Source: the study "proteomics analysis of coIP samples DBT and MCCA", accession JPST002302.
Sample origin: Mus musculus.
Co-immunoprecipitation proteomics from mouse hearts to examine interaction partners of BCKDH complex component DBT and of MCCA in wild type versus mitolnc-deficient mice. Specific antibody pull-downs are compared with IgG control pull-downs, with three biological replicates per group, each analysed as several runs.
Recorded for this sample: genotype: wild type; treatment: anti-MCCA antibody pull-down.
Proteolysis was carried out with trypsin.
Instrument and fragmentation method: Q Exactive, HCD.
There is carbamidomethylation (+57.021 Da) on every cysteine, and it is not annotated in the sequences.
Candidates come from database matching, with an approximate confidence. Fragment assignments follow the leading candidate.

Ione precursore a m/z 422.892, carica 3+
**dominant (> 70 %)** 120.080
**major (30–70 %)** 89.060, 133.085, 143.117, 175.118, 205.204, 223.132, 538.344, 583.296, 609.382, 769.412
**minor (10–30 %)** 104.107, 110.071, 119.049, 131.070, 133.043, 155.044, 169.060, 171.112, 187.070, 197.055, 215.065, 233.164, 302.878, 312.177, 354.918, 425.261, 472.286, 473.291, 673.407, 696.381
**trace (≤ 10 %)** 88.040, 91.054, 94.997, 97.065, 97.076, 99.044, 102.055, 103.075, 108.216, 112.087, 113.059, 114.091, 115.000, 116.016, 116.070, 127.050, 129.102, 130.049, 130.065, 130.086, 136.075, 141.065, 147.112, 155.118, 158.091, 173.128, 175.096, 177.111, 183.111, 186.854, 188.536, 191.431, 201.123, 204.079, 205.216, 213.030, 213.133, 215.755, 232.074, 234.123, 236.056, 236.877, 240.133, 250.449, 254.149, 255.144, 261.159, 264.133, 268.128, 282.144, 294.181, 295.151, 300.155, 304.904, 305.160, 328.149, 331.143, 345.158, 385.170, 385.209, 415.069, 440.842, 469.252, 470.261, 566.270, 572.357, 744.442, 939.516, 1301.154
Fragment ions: 175.118 y1; 312.177 y2; 425.261 y3; 213.133 y3^2; 538.344 y4; 609.382 y5; 769.412 y6; 385.209 y6^2; 939.516 y8; 470.261 y8^2; 215.065 b2; 328.149 b3; 385.170 b4; 158.091 y1-17; 295.151 y2-17; 261.159 y4-17^2; 197.055 b2-18; 130.049 a1; 187.070 a2; 300.155 a3; 331.143 internal-GLC; 345.158 internal-LCA; 88.040 imm D; 110.071 imm H; 112.087 imm R-17; 133.043 imm C(cam)
Peptide: [Acetyl]-DGLGLCALIHR
Estimated confidence: likely, 75%
Alternatives: none close